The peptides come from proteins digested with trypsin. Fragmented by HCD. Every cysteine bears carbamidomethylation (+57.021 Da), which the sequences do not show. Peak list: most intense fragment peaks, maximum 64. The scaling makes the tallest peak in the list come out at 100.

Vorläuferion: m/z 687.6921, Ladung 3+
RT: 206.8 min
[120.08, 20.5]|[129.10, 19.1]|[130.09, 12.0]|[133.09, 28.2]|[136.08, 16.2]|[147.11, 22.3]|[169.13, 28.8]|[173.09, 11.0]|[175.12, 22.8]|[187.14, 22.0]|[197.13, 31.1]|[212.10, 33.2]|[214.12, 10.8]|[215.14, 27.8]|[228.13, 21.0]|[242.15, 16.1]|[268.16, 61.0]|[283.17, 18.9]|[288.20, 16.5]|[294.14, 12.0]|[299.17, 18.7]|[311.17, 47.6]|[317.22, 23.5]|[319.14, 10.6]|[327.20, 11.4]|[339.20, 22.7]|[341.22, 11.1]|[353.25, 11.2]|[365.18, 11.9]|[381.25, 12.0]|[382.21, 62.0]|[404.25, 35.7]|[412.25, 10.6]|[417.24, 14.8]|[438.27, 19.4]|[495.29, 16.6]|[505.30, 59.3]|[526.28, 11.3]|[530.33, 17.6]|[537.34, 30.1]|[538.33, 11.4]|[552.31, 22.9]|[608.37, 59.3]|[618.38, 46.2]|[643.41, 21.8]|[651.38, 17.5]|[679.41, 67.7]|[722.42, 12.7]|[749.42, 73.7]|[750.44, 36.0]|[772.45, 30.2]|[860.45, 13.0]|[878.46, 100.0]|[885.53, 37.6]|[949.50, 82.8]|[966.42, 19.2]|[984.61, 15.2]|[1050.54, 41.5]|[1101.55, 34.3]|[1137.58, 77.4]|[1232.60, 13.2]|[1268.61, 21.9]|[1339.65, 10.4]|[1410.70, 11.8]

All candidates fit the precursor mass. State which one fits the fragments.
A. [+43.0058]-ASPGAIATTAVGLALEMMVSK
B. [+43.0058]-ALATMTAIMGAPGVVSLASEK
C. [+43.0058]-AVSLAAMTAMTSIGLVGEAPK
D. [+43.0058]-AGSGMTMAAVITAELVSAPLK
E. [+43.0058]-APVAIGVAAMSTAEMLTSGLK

The answer is E, [+43.0058]-APVAIGVAAMSTAEMLTSGLK.

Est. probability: 0.99
Assigned peaks: 147.11 = y1+ +K, 317.22 = y3+ +GL, 404.25 = y4+ +S, 505.30 = y5+ +T, 618.38 = y6+ +L, 749.42 = y7+ +M, 878.46 = y8+ +E, 949.50 = y9+ +A, 1050.54 = y10+ +T, 1137.58 = y11+ +S, 1268.61 = y12+ +M, 1339.65 = y13+ +A, 1410.70 = y14+ +A, 212.10 = b2+ +[+43.0058]-AP, 311.17 = b3+ +V, 382.21 = b4+ +A, 495.29 = b5+ +I, 552.31 = b6+ +G, 651.38 = b7+ +V, 722.42 = b8+ +A, 129.10 = y1-H2O+, 130.09 = y1-NH3+, 860.45 = y8-H2O+, 283.17 = a3+, 169.13 = internal PV-CO, 173.09 = internal TA, 187.14 = internal LT-CO, 197.13 = internal PV, 215.14 = internal LT, 228.13 = internal GVA, 242.15 = internal AIG, 268.16 = internal PVA, 299.17 = internal GVAA, 341.22 = internal VAIG, 381.25 = internal PVAI, 438.27 = internal PVAIG, 537.34 = internal PVAIGV